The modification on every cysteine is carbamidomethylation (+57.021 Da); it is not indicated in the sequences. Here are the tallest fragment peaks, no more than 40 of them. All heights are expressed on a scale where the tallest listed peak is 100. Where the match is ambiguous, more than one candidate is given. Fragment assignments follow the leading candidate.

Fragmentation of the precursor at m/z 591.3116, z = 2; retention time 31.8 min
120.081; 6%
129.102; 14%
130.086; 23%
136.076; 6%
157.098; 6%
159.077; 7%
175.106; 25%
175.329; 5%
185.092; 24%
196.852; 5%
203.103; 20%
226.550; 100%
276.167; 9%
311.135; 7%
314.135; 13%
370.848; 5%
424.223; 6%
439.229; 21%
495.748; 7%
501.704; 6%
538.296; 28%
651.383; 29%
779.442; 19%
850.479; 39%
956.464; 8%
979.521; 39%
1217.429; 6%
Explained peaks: y2 at 276.167 | y3 at 439.229 | y4 at 538.296 | y5 at 651.383 | y6 at 779.442 | y7 at 850.479 | y8 at 979.521 | b2 at 203.103 | b2-H2O at 185.092 | b3-H2O at 314.135 | a2 at 175.106 | imm(Y) at 136.076
First choice: TTEAQLVYTR 0.99
Modifications: none; Molecular formula: C51H84N14O18; Cleavages seen: 7 of 9; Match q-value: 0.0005; From protein: Aldehyde dehydrogenase domain-containing protein (FOMPIDRAFT_1131909, S8DX43); Location: 145-154; Specificity: one end was not made by the enzyme

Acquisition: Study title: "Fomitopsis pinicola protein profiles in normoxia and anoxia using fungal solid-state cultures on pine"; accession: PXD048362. Taxonomy: Fomitopsis pinicola. The enzyme used for digestion was trypsin. Mass spectrometer used: Orbitrap Exploris 480.